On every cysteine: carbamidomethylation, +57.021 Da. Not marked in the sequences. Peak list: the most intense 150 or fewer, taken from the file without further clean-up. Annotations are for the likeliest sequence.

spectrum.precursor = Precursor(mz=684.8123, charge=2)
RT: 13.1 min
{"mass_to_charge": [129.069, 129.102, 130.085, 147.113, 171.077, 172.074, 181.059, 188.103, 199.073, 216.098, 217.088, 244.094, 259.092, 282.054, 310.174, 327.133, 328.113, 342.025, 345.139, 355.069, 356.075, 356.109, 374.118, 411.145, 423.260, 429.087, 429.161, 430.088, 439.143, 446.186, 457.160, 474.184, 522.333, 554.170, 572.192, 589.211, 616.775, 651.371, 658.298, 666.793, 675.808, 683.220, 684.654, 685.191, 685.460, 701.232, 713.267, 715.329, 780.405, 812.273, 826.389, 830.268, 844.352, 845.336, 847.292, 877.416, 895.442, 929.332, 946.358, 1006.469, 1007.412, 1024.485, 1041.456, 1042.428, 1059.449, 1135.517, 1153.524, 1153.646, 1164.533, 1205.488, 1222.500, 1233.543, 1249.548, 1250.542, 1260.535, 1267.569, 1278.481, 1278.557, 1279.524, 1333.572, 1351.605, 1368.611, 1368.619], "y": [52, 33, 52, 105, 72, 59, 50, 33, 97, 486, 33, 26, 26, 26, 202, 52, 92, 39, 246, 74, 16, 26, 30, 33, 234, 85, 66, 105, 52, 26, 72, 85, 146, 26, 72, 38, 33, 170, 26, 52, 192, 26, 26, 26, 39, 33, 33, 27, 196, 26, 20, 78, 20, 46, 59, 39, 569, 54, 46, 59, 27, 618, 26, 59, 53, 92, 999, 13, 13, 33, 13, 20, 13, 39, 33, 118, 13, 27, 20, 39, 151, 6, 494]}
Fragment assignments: y1 (147.113); y2 (310.174); y3 (423.260); y4 (522.333); y5 (651.371); y6 (780.405); y7 (895.442); y8 (1024.485); y9 (1153.524); y10 (1267.569); b2 (216.098); b3 (345.139); b4 (474.184); b5 (589.211); b7 (847.292); b8 (946.358); b9 (1059.449); b10 (1222.500); y1-H2O (129.102); y1-NH3 (130.085); y8-H2O (1006.469); y9-H2O (1135.517); y10-H2O (1249.548); y10-NH3 (1250.542); b2-NH3 (199.073); b3-H2O (327.133); b3-NH3 (328.113); b4-NH3 (457.160); b5-NH3 (572.192); b6-NH3 (701.232); b7-NH3 (830.268); b8-NH3 (929.332); b9-NH3 (1042.428); b10-NH3 (1205.488); a2 (188.103); a4 (446.186); precursor-H2O++ (675.808); precursor (1368.619); internal NE (244.094); internal EE (259.092); internal EED-H2O (356.109); internal EED (374.118)
Top candidate: TNEEDEEVLYK
Est. probability: 99%
Monoisotopic mass: 1367.6093 Da
Bond coverage: 10 of 10
Neutral mass: 1367.610 Da

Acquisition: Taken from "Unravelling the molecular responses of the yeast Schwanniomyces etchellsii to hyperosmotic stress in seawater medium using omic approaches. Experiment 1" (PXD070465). Schwanniomyces etchellsii was grown in freshwater-based (YPD) or seawater-based (SW-YPD) medium and sampled at different growth stages. Proteomes were compared to find molecular features behind its halotolerance. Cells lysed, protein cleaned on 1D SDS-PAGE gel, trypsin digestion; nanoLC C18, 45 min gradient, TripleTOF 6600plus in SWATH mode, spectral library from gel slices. Sample details: organism: Schwanniomyces etchellsii; strain: CECT 11406; material: yeast cells. Proteins were digested with trypsin. Acquired on TripleTOF 6600+.